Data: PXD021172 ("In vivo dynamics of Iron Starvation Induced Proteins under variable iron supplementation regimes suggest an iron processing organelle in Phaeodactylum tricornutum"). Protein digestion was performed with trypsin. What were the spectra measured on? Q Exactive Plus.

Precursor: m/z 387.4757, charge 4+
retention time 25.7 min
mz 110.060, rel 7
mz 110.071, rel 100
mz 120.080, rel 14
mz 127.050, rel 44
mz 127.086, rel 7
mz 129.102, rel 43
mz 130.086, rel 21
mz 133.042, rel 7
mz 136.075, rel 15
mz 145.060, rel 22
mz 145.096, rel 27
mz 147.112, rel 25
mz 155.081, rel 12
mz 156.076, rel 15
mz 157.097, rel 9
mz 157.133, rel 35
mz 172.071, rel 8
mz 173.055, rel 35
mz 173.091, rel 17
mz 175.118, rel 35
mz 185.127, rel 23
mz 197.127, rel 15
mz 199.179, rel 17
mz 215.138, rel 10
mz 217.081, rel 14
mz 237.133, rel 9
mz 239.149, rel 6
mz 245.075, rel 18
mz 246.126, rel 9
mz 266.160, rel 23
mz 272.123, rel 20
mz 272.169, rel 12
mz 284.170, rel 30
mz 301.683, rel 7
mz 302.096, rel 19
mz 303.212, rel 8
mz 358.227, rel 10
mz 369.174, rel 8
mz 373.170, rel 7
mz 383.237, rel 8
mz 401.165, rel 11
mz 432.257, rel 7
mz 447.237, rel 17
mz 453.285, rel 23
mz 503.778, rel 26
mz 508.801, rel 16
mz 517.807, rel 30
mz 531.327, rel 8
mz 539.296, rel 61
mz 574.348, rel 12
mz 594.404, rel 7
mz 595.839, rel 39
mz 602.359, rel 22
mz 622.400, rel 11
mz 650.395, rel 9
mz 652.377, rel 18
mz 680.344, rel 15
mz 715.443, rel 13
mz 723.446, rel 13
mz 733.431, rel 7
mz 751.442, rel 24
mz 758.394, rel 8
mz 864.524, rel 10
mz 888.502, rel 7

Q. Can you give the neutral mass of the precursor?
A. Neutral mass = 4 × (m/z − 1.00728) = 1545.874 Da.

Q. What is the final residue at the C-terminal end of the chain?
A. That is arginine (R).

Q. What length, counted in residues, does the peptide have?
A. It has 15 residues.

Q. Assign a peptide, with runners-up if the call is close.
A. ATALLALGRPHAAER (near certain)

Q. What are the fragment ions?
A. imm(H) at 110.07, y10++ at 539.30, y11++ at 595.84, y1+ at 175.12, a2+ at 145.10, y9++ at 503.78, AAE internal at 272.12, y12++ at 652.38, b2+ at 173.09, y8++ at 447.24, y6+ at 680.34, b2-H2O+ at 155.08

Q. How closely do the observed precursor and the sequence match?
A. Computed m/z 387.4758, giving -0.2 ppm error.

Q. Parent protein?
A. Uncharacterized protein (PTTT1_LOCUS416, A0A8J9SWS6), residues 68 to 82.